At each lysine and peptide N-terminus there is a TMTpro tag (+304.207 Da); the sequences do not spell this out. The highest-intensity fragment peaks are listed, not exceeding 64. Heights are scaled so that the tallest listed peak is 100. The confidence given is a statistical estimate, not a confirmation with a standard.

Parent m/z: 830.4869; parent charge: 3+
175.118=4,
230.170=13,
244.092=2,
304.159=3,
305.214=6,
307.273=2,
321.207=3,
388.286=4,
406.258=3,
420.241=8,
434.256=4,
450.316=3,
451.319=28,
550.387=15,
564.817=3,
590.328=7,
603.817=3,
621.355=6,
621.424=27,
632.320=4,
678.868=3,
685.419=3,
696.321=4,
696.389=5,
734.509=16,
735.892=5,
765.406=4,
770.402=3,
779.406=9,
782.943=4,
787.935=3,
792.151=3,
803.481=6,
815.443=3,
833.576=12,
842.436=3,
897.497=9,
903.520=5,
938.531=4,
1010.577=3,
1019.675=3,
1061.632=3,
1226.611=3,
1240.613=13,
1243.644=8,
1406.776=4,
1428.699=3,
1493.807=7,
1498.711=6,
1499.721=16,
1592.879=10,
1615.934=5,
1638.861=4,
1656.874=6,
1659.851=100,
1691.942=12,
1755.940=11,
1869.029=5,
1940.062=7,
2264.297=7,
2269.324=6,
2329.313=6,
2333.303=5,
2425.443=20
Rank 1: EM[Oxidation]DKDLNSVVIAVK (secure, 99%)
PTMs: oxidation on M2
Elemental formula: C91[13C]21H192N20[15N]6O33S
Calculated mass: 2488.4392 Da
Mass error: -0.2 ppm
Taxon: Mus musculus
Observed mass: 2488.439 Da
Peaks accounted for: y1 +K at 451.32; y2 +V at 550.39; y3 +A at 621.42; y4 +I at 734.51; y5 +V at 833.58; y7 +SV at 1019.68; b1 +E at 434.26; b3 +M[Oxidation]D at 696.32; b4(2+) +K at 564.82; b5 +D at 1243.64; b6(2+) +L at 678.87; b7(2+) +N at 735.89; b8(2+) +S at 779.41; b9 +V at 1656.87; b10 +V at 1755.94; b11 +I at 1869.03; b12 +A at 1940.06; b3-CH4SO at 632.32; b5-NH3 at 1226.61; b7-CH4SO at 1406.78; b8-CH4SO at 1493.81; b8-H2O(2+) at 770.40; b9-CH4SO at 1592.88; b9-H2O at 1638.86; b10-CH4SO at 1691.94; a1 at 406.26; cleaved tag at 305.21

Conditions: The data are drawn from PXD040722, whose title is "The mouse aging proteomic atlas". Taxonomy: Mus musculus. Sample details: strain: C57BL/6J; genotype: wild type; mixed in run: ages 6, 15, 24 and 30 months. Cleaved with trypsin. For these measurements the instrument was Orbitrap Fusion Lumos.